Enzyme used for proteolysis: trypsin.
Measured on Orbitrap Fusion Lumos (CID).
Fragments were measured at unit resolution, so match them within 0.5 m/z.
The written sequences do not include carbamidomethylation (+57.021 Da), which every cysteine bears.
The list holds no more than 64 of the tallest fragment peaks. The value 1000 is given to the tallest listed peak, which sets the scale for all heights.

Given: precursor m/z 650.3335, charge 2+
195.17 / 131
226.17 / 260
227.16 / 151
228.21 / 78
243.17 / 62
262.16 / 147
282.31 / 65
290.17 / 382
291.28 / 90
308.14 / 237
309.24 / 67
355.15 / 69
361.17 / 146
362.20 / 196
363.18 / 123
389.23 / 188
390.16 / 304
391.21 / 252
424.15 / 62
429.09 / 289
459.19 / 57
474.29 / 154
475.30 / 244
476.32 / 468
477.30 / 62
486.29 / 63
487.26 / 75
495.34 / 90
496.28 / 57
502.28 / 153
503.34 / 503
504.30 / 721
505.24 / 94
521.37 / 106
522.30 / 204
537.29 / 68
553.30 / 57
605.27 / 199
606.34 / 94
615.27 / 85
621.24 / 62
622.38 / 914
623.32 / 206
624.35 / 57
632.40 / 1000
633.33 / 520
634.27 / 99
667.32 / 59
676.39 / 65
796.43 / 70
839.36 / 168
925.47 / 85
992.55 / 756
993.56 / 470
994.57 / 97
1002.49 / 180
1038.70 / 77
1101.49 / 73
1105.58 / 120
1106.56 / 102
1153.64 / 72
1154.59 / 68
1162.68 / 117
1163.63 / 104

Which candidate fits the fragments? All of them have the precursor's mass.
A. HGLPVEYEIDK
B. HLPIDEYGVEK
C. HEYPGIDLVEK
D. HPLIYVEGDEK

The answer is A, HGLPVEYEIDK.

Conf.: secure, 99%
Peak assignments:
262.16  y2
667.32  y5
992.55  y8
1105.58  y9
553.30  y9^2+
1162.68  y10
195.17  b2
308.14  b3
925.47  b8
1038.70  b9
1153.64  b10
290.17  b3-18
615.27  b6-18
504.30  y4 or b5
993.56  y8 iso1
1106.56  y9 iso1
1163.63  y10 iso1